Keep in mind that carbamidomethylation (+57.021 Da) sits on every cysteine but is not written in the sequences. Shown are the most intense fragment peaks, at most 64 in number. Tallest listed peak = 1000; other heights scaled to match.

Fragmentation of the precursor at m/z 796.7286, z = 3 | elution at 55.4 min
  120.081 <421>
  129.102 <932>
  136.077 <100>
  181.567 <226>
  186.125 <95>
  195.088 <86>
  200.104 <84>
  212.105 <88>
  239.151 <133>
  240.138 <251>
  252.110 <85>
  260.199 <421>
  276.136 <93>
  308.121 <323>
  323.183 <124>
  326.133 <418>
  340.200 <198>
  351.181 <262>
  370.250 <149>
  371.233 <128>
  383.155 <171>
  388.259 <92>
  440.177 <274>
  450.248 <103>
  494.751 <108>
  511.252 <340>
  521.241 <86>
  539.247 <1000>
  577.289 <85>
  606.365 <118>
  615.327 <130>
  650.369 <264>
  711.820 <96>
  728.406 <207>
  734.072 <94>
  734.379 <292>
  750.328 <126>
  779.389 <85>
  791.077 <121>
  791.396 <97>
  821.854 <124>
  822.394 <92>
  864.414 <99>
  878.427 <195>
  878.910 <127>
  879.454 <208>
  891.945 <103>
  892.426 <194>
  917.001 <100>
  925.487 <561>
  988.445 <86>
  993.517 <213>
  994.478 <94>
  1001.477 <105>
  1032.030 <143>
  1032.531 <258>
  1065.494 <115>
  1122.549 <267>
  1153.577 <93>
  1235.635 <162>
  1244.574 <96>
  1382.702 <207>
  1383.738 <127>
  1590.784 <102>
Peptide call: GMHGGVPGGKQFIENGSEFAQKL - firm, 99%
Modified residues: none; Molecular formula: C105H162N30O32S; Calculated mass: 2387.1692 Da; Order not shown by the fragments: G1-H3, P7-G9, G16-E18, F19-A20, K22-L23
Peak assignments: y2 260.199; y3 388.259; y5 606.365; y8 879.454; y9 993.517; y10 1122.549; y11 1235.635; y12 1382.702; y17^2+ 925.487; y20^2+ 1032.030; b3 326.133; b4 383.155; b5 440.177; b6 539.247; b9 750.328; b10 878.427; b12 1153.577; b12^2+ 577.289; y3-18 370.250; y3-17 371.233; b3-18 308.121; b6-18 521.241; b11-18^2+ 494.751; a6 511.252; prec-17^3+ 791.077; int GK 186.125; int HG 195.088; int AQ 200.104; int PGG 212.105; int HGG 252.110; int QF 276.136; int PGGK 340.200; int HGGV 351.181; int PGGKQF 615.327; F immonium 120.081; y20^2+ 13C 1032.531

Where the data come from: Sampled organism(s): Homo sapiens. Endogenous (native) tear fluid peptides were profiled to characterise circulating O-glycopeptides and how O-glycan proximity affects proteolytic cleavage. Tear fluid from two individual donors and one pooled sample was analysed label-free without enzymatic digestion. The sample: material: tear fluid; extract: endogenous peptides (10 kDa filtrate). No protease was added before measurement. The spectra come from Orbitrap Eclipse, and fragmentation was by HCD.